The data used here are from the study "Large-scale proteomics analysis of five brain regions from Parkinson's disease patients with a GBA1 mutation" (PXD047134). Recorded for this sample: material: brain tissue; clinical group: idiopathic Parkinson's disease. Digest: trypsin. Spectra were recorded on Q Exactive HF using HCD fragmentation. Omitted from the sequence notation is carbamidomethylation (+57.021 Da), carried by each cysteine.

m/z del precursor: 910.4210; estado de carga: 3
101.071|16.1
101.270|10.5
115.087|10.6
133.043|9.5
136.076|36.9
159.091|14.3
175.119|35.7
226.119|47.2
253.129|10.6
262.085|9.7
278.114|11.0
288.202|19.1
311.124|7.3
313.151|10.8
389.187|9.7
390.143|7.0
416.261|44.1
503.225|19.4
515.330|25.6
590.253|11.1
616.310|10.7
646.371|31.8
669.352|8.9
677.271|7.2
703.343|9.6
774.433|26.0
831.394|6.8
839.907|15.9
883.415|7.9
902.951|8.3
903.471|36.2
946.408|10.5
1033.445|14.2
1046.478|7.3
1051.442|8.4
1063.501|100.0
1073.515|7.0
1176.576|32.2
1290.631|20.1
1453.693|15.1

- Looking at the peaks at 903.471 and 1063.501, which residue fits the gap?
  The gap equals 160.030 and corresponds to cysteine (C) with carbamidomethylation, which has a residue mass of 160.031.

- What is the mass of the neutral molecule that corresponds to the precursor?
  2728.241 Da, the result of (m/z minus 1.00728) times 3.

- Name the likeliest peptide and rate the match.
  WTCTQSSISPQYNICEQMVQIR
Reliability: 99%

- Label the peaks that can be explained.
  - immonium Q, 101.071
- immonium C(cam), 133.043
- immonium Y, 136.076
- immonium W, 159.091
- y1, 175.119
- int(PQ), 226.119
- int(TC), 262.085
- int(YN), 278.114
- y2, 288.202
- int(SPQ), 313.151
- int(CTQ), 390.143
- y3, 416.261
- int(PQYN), 503.225
- y4, 515.330
- int(PQYNI), 616.310
- y5, 646.371
- b5, 677.271
- y6, 774.433
- y13-NH3 2+, 831.394
- y13 2+, 839.907
- y14 2+, 883.415
- y7, 903.471
- b8-H2O, 946.408
- b9-H2O, 1033.445
- y8-NH3, 1046.478
- b9, 1051.442
- y8, 1063.501
- y9, 1176.576
- y10, 1290.631
- y11, 1453.693

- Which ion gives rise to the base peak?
  The m/z 1063.501 peak is y8, meaning the last 8 residues (CEQMVQIR), charge 1+.

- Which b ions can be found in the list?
  b5 and b9.

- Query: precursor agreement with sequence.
  The error is +0.2 ppm relative to the theoretical m/z of 910.4209.